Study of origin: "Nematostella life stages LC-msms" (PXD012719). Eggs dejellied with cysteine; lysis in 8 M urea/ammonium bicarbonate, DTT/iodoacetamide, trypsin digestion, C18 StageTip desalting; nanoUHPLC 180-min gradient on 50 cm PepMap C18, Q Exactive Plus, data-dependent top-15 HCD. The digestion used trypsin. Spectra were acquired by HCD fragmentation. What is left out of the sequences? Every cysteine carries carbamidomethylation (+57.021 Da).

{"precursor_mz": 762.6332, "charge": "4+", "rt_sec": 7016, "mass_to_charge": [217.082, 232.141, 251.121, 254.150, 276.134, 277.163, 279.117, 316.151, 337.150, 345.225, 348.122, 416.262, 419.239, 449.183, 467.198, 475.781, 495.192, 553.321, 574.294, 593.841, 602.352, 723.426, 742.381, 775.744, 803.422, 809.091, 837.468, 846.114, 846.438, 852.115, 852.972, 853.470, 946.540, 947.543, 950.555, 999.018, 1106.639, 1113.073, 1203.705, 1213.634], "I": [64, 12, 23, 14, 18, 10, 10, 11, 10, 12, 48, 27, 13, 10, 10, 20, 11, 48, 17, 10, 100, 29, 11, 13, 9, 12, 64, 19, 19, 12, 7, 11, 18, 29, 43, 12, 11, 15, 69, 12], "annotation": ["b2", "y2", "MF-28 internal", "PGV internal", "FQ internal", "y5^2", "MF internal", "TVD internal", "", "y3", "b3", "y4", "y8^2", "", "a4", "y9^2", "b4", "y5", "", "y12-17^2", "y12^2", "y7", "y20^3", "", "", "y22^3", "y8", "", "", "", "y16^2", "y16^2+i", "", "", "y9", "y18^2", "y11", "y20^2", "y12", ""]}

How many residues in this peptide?
27 amino acid residues.

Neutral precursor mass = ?
The calculation (m/z − 1.00728) × 4 returns 3046.504 Da.

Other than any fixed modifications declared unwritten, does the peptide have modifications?
No, none.

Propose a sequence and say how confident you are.
TDMFQTVDLYEKQNMPGVINGIHALGR
Estimated confidence: 0.99

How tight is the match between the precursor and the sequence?
Since the calculated m/z is 762.6324, the error works out to +1.1 ppm.

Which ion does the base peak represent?
At m/z 602.352 the ion is y12^2, which denotes the last 12 residues (PGVINGIHALGR), charge 2+.